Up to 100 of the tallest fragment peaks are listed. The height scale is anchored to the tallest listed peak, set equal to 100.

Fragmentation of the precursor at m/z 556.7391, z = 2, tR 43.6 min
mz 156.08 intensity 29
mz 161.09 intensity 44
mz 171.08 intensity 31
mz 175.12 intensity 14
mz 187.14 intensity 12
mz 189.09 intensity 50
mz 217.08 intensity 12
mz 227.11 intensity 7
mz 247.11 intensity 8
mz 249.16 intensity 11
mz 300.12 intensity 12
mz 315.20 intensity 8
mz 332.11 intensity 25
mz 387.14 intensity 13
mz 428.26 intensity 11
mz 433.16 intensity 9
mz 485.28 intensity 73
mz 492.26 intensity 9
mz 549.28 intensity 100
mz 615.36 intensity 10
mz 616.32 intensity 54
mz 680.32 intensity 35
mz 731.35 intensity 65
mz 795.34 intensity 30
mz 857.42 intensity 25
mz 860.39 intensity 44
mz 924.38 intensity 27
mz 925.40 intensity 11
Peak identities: a2 161.09 | b2-H2O 171.08 | y1 175.12 | b2 189.09 | internal SE 217.08 | b3-H2O 300.12 | internal SED 332.11 | y4-CH4SO 428.26 | b4 433.16 | y5-CH4SO 485.28 | y4 492.26 | y5 549.28 | y6-CH4SO 616.32 | y6 680.32 | y7-CH4SO 731.35 | y7 795.34 | y8-CH4SO 860.39 | y8 924.38
Proposed peptide: TSEDMGGM[+15.9949]LR (confident, 99%)
Mods: oxidation on M8 | Elemental formula: C42H73N13O18S2 | Monoisotopic mass: 1111.4638 Da | Mass error: -0.1 ppm | Explained intensity: 83% | Backbone bonds with an ion: 6 of 9 | Protein match: Cytochrome c (PA0541, Q9I5Z5) | Location: 41-50 | Protein's organism: Pseudomonas aeruginosa | Precursor neutral mass: 1111.464 Da

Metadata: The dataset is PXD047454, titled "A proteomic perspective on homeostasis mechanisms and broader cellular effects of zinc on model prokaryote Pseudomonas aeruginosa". The origin of the sample is Pseudomonas aeruginosa PAO1. Cell pellets lysed in HEPES/SDS, benzonase, DTT/iodoacetamide, magnetic bead (SP3-like) clean-up, trypsin digestion; C18 nanoLC 240-min gradient on Q Exactive, DDA top10 and DIA 24 m/z windows. Conditions of this sample: material: cells; medium: M9 minimal medium; time: 16 h (mid-log phase). Enzyme used for proteolysis: trypsin. Instrument for these spectra: Q Exactive.